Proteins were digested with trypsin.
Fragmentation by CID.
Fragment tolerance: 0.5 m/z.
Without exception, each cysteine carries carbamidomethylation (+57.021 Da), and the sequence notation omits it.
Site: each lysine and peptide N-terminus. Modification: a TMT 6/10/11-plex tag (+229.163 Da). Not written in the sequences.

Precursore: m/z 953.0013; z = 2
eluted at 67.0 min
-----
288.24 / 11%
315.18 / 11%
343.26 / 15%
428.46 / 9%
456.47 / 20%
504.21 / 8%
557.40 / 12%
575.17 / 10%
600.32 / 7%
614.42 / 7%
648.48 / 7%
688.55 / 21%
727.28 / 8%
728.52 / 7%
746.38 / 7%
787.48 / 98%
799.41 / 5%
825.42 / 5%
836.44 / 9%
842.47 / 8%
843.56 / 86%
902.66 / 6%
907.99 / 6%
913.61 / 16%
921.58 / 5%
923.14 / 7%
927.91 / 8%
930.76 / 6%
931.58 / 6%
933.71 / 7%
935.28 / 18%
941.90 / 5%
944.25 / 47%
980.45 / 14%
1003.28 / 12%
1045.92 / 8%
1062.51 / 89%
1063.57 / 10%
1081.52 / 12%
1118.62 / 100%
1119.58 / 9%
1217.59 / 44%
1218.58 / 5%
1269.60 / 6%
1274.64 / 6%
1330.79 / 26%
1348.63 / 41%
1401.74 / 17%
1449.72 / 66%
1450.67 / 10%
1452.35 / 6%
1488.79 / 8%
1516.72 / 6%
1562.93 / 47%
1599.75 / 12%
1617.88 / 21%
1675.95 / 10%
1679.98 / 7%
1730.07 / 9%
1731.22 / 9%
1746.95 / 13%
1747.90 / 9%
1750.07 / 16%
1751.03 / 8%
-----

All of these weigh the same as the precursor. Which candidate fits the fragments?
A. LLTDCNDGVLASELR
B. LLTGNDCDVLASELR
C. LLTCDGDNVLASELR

LLTGNDCDVLASELR, option B. b and y ion matches: 18 for A, 24 for B and 18 for C.

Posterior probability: 99%
Explained peaks: 1118.62 b8 | 787.48 y7 | 1062.51 y9 | 843.56 b6 | 1449.72 y13 | 944.25 p-H2O^2 | 1562.93 y14 | 1217.59 b9 | 1348.63 y12 | 1330.79 b10 | 688.55 y6 | 1617.88 b13 | 456.47 b2 | 1401.74 b11 | 343.26 b1 | 1599.75 b13-H2O | 557.40 b3 | 288.24 y2 | 315.18 a1 | 575.17 y5 | 1450.67 y13+i | 1063.57 y9+i | 428.46 a2 | 1119.58 b8+i | 504.21 y4 | 1488.79 b12 | 728.52 b5 | 614.42 b4 | 1274.64 y11-NH3 | 902.66 y8 | 825.42 b6-H2O | 1218.58 b9+i